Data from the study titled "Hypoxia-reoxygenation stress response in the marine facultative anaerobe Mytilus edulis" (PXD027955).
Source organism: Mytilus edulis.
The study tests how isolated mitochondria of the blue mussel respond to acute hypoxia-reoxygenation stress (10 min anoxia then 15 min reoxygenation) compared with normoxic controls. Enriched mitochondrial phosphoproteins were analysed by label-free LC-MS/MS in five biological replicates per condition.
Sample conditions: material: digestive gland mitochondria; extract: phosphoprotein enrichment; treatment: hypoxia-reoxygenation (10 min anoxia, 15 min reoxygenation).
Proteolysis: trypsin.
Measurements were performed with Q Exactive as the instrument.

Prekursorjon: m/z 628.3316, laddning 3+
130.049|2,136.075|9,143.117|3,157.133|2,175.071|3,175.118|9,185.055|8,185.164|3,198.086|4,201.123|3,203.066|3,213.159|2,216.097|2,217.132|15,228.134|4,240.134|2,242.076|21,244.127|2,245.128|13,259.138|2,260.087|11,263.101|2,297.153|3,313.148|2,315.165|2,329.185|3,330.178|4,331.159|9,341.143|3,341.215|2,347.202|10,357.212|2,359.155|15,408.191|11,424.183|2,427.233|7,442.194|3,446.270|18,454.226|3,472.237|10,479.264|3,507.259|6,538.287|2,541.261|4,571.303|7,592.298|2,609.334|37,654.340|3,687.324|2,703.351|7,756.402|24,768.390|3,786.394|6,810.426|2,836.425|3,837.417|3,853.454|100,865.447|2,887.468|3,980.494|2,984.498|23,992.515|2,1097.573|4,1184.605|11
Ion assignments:
136.075: Imm-Y
175.071: a2
175.118: y1
185.055: b2-H2O
185.164: internal VI-CO
198.086: internal QS-H2O
201.123: internal SL
203.066: b2
213.159: internal VI
216.097: internal QS
217.132: internal PF-CO
228.134: internal VQ
242.076: b3-H2O
244.127: internal SGV
245.128: internal PF
259.138: y2-NH3
260.087: b3
297.153: internal VQS-H2O
315.165: internal VQS
330.178: y3-NH3
331.159: a4
341.143: b4-H2O
341.215: internal IVQ
347.202: y3
357.212: internal SGVI
359.155: b4
408.191: internal PFY
427.233: y7 2+
446.270: y4
454.226: b5-H2O
472.237: b5
507.259: internal PFYV
571.303: b6
609.334: y5
756.402: y6
768.390: b8-H2O
786.394: b8
836.425: y7-NH3
853.454: y7
984.498: y8
1097.573: y9
1184.605: y10
First choice: DSGVIVQSLMPFYVATR
Chance of being right: 99%
Formula: C85H135N21O25S
Share of listed intensity explained: 88%
Backbone bonds with an ion: 14 of 16
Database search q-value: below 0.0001
Species: Mytilus edulis
Observed mass: 1881.973 Da
Order not shown by the fragments: D1-S2, A15-T16